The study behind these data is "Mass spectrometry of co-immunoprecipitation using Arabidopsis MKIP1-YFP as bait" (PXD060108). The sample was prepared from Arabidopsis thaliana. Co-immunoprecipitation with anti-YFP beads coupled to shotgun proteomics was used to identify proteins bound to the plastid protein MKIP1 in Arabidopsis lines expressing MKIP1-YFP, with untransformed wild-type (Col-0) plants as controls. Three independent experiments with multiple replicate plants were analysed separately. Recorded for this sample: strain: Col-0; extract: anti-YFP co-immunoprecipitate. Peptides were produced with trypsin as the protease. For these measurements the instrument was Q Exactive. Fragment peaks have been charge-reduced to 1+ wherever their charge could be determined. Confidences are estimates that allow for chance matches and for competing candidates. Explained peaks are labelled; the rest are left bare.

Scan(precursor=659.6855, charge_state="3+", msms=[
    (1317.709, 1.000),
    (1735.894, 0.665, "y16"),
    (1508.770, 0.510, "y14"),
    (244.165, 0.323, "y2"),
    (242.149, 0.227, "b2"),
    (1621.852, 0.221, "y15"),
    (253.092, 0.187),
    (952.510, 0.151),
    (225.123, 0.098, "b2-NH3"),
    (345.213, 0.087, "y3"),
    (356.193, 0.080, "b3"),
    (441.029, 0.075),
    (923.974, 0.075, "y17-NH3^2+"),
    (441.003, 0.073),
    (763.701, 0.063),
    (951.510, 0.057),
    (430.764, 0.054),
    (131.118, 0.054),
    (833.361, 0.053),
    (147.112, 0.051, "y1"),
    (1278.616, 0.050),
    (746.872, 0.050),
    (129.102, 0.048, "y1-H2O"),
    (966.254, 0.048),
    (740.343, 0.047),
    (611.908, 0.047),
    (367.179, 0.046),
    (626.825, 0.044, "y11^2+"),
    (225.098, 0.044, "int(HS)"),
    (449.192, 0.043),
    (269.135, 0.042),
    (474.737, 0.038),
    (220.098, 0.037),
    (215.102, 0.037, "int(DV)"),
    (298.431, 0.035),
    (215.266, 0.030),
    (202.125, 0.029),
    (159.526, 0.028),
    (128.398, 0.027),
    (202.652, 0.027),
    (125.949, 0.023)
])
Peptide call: LQNLAGQHSDVLENLTPK [0.90]
Mods: none
Error: +1.0 ppm
Explained intensity: 51%
Backbone bonds with an ion: 7 of 17
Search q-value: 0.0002
Residues whose order the peaks leave open: L1-Q2, A5-Q7, H8-L15